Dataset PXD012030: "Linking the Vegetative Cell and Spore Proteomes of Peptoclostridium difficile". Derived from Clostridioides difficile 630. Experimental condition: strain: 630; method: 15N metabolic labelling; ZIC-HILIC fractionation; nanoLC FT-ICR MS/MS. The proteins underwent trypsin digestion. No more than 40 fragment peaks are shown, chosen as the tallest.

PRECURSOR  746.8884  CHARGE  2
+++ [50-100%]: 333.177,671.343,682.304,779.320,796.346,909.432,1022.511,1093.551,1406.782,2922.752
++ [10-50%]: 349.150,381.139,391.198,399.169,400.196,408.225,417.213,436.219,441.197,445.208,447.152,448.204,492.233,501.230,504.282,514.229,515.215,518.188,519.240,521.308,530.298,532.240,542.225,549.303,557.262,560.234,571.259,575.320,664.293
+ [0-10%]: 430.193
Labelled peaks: 333.177 (y_3), 448.204 (y_4), 519.240 (y_5), 682.304 (y_6), 796.346 (y_7), 909.432 (y_8), 1022.511 (y_9), 1093.551 (y_10), 430.193 (y_4-H2O), 501.230 (y_5-H2O), 664.293 (y_6-H2O), 779.320 (y_7-NH3), 349.150 (internal NYA), 391.198 (internal LNY), 504.282 (internal LLNY)
Best hit: TANIALLNYADGEK (confidence 0.99)
Formula: C65H105N17O23 | Calculated mass: 1491.7569 Da | Mass error: +3.6 ppm | Backbone bonds with an ion: 8 of 13 | Protein match: Large ribosomal subunit protein uL2 (rplB, Q18CG3) | Protein positions: 88-101 | Species: Clostridioides difficile | Stretches of unproven order: T1-I4, G12-K14